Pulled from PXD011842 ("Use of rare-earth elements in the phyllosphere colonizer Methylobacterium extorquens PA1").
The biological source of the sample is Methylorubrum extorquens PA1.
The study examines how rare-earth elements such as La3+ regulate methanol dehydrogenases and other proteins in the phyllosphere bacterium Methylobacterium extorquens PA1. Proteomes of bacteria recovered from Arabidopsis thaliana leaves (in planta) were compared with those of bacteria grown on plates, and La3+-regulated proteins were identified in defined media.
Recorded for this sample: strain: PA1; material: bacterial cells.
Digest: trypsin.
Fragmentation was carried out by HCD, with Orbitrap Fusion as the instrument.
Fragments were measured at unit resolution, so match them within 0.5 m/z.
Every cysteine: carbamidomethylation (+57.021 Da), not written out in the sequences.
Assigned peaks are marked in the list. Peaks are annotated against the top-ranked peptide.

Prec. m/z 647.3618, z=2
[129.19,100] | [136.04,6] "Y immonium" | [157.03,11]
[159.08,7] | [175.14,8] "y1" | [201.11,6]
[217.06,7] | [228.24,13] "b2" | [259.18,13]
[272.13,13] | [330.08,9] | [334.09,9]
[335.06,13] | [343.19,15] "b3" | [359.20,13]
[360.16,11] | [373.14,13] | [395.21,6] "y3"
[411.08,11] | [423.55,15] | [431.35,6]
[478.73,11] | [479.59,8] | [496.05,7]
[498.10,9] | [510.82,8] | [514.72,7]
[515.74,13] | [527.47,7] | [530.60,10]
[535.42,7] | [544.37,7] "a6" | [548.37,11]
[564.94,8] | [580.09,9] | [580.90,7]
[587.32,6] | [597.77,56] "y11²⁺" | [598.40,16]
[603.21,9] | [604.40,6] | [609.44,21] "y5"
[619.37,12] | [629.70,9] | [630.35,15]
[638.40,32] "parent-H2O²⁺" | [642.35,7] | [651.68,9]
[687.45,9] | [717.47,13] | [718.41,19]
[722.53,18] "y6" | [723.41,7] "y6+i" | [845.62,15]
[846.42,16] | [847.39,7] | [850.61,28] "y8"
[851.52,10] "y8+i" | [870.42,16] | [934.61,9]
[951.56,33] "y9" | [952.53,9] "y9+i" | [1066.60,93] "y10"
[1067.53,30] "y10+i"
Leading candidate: VKDTGAITIGYR 99%
Chemical formula: C57H96N16O18
Theoretical neutral mass: 1292.7089 Da
Mass error: +0.2 ppm
Intensity explained: 41%
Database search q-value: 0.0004